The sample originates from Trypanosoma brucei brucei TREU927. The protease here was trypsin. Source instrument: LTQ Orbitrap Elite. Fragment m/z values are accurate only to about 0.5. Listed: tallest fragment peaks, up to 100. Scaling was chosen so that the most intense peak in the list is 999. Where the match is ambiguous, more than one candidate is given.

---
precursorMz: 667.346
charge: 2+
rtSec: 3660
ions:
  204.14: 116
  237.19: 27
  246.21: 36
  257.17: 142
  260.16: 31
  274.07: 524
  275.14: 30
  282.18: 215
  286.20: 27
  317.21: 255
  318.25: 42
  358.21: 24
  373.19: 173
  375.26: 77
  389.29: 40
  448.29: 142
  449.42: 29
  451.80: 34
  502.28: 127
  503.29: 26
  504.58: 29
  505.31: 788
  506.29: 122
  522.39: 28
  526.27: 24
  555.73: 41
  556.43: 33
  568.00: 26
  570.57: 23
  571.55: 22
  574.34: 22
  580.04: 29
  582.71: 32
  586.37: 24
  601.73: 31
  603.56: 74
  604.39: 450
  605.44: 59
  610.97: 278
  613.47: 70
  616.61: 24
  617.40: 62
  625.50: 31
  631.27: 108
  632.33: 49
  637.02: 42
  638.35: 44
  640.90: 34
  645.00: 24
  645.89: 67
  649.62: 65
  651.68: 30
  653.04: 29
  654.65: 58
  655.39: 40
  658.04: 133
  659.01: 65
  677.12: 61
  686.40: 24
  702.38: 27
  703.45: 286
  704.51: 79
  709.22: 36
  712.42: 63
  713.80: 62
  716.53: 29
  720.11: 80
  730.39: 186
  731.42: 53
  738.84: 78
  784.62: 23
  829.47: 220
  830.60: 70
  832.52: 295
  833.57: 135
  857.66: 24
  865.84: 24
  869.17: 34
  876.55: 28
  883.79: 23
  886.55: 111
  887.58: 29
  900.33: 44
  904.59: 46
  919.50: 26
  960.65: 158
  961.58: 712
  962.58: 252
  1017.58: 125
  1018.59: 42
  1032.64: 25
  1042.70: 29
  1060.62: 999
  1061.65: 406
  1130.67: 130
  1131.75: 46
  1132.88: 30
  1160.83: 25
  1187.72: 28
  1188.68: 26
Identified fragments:
- y10, 1060.62
- y5, 505.31
- y9, 961.58
- b2, 274.07
- y6, 604.39
- y10+i, 1061.65
- y8, 832.52
- y7, 703.45
- y11^2, 610.97
- y3, 317.21
- y9+i, 962.58
- b7, 829.47
- b6, 730.39
- b3, 373.19
- y4, 448.29
- b2-17, 257.17
- y8+i, 833.57
- b10, 1130.67
- b4, 502.28
- b9, 1017.58
- y5+i, 506.29
- y2, 204.14
- b8, 886.55
- b5, 631.27
- y7+i, 704.51
- b7+i, 830.60
- b6-18, 712.42
- y6+i, 605.44
- b6+i, 731.42
- b5+i, 632.33
- b10+i, 1131.75
- b9+i, 1018.59
- a2, 246.21
- y4+i, 449.42
- b8+i, 887.58
- y10-18, 1042.70
- b11, 1187.72
- a6, 702.38
- b4+i, 503.29
- y7-17, 686.40
Suggested sequence: LC(+57.02)VEEVVGMLGK (prob. 0.99)
Formula: C57H100N14O18S2
Calculated mass: 1332.6781 Da
Matched intensity: 74%
Bond coverage: 11 of 11
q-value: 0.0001
Protein match: AMP-dependent synthetase/ligase domain-containing protein (Tb06.4M18.120, Q584V5)
Protein's organism: Trypanosoma brucei